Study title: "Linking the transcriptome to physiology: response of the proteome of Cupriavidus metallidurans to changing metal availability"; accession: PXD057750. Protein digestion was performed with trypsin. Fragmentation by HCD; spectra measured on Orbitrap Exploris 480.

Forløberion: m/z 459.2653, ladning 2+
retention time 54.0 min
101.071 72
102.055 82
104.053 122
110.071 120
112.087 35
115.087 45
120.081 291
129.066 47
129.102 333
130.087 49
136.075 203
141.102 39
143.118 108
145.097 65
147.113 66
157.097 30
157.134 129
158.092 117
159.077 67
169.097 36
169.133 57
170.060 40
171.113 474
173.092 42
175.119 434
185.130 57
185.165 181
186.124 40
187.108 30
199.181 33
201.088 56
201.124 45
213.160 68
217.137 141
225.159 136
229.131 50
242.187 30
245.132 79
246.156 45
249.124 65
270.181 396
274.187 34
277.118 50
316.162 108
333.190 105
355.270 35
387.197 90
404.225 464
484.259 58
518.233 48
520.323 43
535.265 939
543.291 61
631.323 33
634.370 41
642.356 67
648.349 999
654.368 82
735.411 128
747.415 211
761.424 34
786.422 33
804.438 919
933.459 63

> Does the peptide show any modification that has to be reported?
No, nothing to report.

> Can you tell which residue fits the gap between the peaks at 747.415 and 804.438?
Peak-to-peak difference 57.023; matches glycine (G), residue mass 57.021.

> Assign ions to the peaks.
175.119: y1 +R; 246.156: y2 +A; 333.190: y3 +S; 404.225: y4 +A; 535.265: y5 +M; 648.349: y6 +L; 747.415: y7 +V; 804.438: y8 +G; 171.113: b2 +IG; 270.181: b3 +V; 158.092: y1-NH3; 229.131: y2-NH3; 316.162: y3-NH3; 387.197: y4-NH3; 631.323: y6-NH3; 786.422: y8-H2O; 654.368: b7-H2O; 143.118: a2; 242.187: a3; 129.102: GV-CO internal; 157.097: GV internal; 159.077: AS internal; 185.165: VL-CO internal; 213.160: VL internal; 217.137: LM-CO internal; 245.132: LM internal; 104.053: M immonium; 112.087: R-NH3 immonium

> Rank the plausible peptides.
IGVLMASAR (near certain)

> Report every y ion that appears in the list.
y1, y2, y3, y4, y5, y6, y7 and y8.

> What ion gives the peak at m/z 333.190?
The peak at m/z 333.190 is assigned to y3, which represents the last 3 residues (SAR), charge 1+.